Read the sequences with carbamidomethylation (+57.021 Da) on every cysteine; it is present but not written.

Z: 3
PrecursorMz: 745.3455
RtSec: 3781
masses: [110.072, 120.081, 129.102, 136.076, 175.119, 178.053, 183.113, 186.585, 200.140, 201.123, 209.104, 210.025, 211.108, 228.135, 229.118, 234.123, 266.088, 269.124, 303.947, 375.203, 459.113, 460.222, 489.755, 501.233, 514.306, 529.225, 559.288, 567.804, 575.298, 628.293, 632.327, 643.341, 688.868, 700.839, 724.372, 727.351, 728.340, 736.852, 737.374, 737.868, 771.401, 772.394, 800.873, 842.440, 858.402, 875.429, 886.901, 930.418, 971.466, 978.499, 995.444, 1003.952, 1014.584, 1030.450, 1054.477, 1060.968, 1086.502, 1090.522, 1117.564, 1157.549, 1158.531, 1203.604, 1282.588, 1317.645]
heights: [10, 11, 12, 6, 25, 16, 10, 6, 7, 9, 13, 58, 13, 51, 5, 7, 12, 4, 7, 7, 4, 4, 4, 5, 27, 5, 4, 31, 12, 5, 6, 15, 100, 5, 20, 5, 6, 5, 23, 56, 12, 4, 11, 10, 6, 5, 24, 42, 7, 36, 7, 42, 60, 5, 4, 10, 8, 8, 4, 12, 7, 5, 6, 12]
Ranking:
1) LNFSGDAEDKADEAQEPLER (secure, 99%)
Molecular formula: C93H144N26O38; Theoretical neutral mass: 2233.0135 Da; Precursor error: +0.5 ppm; Bond coverage: 15 of 19; Species: Mus musculus; Observed mass: 2233.015 Da
Ion assignments:
120.081 immonium F
175.119 y1
200.140 a2
211.108 b2-NH3
228.135 b2
375.203 b3
514.306 y4
643.341 y5
700.839 y12²⁺
771.401 y6
800.873 y14²⁺
842.440 y7
858.402 y15²⁺
886.901 y16²⁺
930.418 y17²⁺
971.466 y8
995.444 y18-NH3²⁺
1003.952 y18²⁺
1030.450 b19²⁺
1060.968 y19²⁺
1086.502 y9
1157.549 y10

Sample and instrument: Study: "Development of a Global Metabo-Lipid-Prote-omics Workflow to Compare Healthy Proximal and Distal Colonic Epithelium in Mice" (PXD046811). The origin of the sample is Mus musculus. Recorded for this sample: genotype: wild type; health: healthy. Protease for the digest: trypsin. Precursors were fragmented using HCD; instrument: Q Exactive HF-X.